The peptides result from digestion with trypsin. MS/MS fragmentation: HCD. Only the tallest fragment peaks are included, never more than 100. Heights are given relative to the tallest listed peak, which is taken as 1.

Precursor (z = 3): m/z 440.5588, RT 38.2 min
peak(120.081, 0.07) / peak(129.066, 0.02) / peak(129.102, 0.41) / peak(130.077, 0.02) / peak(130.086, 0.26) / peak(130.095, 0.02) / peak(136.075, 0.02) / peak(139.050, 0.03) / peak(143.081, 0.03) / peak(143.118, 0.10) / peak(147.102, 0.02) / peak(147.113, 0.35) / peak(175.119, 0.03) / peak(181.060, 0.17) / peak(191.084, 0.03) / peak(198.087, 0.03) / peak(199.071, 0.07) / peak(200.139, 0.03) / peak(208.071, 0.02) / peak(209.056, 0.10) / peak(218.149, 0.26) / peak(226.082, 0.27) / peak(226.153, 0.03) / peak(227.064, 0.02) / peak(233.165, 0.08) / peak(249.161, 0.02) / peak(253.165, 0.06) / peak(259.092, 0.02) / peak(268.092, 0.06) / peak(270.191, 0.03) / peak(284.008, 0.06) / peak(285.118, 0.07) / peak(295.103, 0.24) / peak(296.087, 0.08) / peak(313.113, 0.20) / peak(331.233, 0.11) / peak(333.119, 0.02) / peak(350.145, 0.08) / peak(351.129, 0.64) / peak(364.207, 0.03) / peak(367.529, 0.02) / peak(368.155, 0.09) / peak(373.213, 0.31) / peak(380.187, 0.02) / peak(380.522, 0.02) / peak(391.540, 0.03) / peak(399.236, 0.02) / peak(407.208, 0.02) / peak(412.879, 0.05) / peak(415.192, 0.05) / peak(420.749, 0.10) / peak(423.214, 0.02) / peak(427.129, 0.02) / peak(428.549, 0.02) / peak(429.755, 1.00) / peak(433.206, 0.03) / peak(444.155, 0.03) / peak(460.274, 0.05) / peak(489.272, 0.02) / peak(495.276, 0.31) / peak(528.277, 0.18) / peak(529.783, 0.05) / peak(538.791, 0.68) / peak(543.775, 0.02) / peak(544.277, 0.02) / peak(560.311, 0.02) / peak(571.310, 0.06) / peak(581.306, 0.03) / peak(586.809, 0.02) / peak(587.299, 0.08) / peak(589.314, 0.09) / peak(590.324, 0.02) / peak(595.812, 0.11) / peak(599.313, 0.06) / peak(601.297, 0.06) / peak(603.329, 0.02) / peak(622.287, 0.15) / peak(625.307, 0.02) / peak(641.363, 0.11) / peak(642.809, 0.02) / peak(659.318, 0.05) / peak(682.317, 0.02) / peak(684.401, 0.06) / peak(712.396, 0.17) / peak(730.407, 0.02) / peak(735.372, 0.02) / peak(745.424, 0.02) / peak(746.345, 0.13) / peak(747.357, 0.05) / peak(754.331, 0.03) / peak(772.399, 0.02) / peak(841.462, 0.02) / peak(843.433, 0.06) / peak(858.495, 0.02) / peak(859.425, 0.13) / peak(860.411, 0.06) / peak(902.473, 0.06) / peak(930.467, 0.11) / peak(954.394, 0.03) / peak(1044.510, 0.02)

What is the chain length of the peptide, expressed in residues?
The peptide has 11 residues.

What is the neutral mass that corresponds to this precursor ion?
Take the m/z, subtract 1.00728, multiply what remains by 3, and you get 1318.655 Da.

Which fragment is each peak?
147.113 [y1] | 218.149 [y2] | 331.233 [y3] | 460.274 [y4] | 589.314 [y5] | 745.424 [y6] | 373.213 [y6++] | 858.495 [y7] | 429.755 [y7++] | 495.276 [y8++] | 538.791 [y9++] | 595.812 [y10++] | 129.102 [y1-H2O] | 130.086 [y1-NH3] | 200.139 [y2-H2O] | 571.310 [y5-H2O] | 364.207 [y6-H2O++] | 420.749 [y7-H2O++] | 529.783 [y9-H2O++] | 586.809 [y10-H2O++] | 587.299 [y10-NH3++] | 226.082 [b2-H2O] | 227.064 [b2-NH3] | 313.113 [b3-H2O] | 444.155 [b4-H2O] | 259.092 [EE internal] | 270.191 [LR internal] | 399.236 [LRE internal] | 415.192 [REE internal] | 528.277 [LREE internal]

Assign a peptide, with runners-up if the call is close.
ENSMLREEIAK, confident

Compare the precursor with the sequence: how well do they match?
The m/z calculates to 440.5590, so the error is -0.4 ppm.

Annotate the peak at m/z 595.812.
Peak m/z 595.812 -> y10++: the last 10 residues (NSMLREEIAK), charge 2+.

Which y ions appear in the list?
y1, y2, y3, y4, y5, y6, y7, y8, y9 and y10.